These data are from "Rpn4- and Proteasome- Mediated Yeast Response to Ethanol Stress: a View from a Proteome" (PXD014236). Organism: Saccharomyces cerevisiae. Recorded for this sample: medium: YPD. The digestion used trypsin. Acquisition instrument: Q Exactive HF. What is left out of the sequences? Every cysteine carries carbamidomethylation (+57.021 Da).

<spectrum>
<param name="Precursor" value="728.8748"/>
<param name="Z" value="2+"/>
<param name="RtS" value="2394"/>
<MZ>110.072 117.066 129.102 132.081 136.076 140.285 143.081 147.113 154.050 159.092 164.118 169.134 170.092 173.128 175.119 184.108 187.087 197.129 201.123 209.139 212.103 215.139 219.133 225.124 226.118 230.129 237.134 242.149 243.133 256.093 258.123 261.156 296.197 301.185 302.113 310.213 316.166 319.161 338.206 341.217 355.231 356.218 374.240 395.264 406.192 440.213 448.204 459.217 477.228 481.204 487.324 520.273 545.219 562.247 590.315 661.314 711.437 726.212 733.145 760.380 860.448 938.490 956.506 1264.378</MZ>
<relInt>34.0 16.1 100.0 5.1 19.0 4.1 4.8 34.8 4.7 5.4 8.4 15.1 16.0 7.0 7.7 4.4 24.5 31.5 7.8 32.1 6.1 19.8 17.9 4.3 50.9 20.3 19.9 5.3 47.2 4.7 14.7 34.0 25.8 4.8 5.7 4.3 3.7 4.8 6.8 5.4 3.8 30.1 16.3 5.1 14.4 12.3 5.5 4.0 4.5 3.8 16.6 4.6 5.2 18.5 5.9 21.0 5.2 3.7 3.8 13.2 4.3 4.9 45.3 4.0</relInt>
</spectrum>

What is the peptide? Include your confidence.
AWDKPVVVNGEDK (secure)

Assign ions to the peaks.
{"y1-18": 129.10, "y9": 956.51, "y1": 147.11, "y6": 661.31, "a2": 230.13, "y5": 562.25, "b2": 258.12, "y7": 760.38, "y4": 448.20, "immonium W": 159.09, "y5-17": 545.22, "y9-18": 938.49}

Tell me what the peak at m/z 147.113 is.
m/z 147.113 corresponds to y1, i.e. the last residue (K), charge 1+.

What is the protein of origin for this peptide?
Elongation factor 1-gamma 2 (TEF4, P36008), residues 391 to 403.